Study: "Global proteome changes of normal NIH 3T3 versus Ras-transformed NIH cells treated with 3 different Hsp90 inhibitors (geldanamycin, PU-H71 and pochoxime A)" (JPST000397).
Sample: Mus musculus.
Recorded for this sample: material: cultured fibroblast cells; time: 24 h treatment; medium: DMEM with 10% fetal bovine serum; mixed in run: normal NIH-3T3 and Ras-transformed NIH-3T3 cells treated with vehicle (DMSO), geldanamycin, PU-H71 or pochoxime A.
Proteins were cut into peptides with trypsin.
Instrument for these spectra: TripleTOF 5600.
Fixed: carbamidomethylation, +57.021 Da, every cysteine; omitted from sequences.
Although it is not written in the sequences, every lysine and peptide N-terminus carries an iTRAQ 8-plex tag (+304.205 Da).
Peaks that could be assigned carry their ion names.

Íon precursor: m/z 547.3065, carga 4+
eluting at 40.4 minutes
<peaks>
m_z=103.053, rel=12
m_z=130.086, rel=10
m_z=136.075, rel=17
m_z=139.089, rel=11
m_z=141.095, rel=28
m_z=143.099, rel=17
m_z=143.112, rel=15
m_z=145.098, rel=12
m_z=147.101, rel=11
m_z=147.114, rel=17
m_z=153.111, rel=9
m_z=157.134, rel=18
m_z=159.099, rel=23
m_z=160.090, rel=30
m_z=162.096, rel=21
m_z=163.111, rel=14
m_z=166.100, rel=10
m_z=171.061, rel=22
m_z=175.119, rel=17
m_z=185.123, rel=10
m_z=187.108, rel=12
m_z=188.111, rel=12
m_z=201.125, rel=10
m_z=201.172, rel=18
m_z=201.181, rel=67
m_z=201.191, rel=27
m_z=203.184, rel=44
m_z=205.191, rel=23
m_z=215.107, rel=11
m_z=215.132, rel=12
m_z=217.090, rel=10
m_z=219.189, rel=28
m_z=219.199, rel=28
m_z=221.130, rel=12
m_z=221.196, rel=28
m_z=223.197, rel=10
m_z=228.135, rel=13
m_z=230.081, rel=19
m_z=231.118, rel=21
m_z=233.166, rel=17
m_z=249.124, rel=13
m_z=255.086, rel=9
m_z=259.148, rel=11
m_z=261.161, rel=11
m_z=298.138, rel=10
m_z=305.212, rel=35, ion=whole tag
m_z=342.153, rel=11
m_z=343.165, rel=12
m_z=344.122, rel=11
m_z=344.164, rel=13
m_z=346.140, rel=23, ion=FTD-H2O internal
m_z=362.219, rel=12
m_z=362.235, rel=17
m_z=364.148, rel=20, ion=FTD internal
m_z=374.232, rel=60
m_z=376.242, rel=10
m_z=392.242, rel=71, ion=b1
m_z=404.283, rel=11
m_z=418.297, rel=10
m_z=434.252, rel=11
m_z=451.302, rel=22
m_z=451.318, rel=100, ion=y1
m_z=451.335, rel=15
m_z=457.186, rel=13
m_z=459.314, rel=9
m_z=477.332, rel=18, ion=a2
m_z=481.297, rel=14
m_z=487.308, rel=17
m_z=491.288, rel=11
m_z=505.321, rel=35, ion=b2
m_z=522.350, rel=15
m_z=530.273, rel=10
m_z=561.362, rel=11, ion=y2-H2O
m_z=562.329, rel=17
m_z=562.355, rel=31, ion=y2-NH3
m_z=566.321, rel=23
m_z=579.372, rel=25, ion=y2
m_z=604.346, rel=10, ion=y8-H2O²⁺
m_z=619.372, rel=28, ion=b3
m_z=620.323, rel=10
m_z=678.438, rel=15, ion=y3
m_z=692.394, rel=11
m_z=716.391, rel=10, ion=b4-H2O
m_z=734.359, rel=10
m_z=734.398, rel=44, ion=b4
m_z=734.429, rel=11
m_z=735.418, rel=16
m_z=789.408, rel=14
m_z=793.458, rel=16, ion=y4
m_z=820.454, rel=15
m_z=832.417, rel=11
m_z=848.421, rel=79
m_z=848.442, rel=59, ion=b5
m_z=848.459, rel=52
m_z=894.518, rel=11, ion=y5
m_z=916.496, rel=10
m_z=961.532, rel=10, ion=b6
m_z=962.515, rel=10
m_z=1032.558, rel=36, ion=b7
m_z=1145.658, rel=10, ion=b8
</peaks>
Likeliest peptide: SINDNIAIFTDVQK (high, 99%)
Modifications: only the fixed ones
Chemical formula: C83[13C]14H160N24[15N]2O30
Monoisotopic mass: 2185.2204 Da
Mass error: -10.7 ppm
Taxon: Mus musculus
Residues the ladder does not order: none